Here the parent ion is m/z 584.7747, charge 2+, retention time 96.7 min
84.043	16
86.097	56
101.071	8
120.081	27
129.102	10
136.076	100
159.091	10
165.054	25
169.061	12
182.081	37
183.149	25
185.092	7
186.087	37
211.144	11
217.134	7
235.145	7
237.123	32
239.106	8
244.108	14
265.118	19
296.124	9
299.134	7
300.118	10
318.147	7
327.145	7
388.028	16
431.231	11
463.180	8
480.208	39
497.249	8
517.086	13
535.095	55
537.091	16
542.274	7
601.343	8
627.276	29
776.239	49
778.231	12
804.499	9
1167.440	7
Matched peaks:
- 182.08: y1
- 296.12: y2
- 480.21: y4
- 627.28: y5
- 186.09: b2
- 542.27: b5
- 463.18: y4-NH3
- 169.06: b2-NH3
- 185.09: PS internal
- 244.11: GW internal
- 299.13: PSN internal
- 84.04: Imm-Q-NH3
- 86.10: Imm-L/I
- 101.07: Imm-Q
- 120.08: Imm-F
- 136.08: Imm-Y
- 159.09: Imm-W
Sequence: GQIGWFPSNY
Certainty: 99%
Next best: none in contention
Modified residues: none; Molecular formula: C56H73N13O15; Monoisotopic mass: 1167.5349 Da; Share of listed intensity explained: 53%; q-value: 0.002; Protein's organism: Homo sapiens; Stretches of unproven order: G1-Q2, I3-W5, P7-S8

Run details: The sample was sourced from Homo sapiens. Recorded for this sample: extract: MHC class I immunoprecipitated peptides. The peptides under study were measured in the absence of a protease digestion step. Acquired on orbitrap.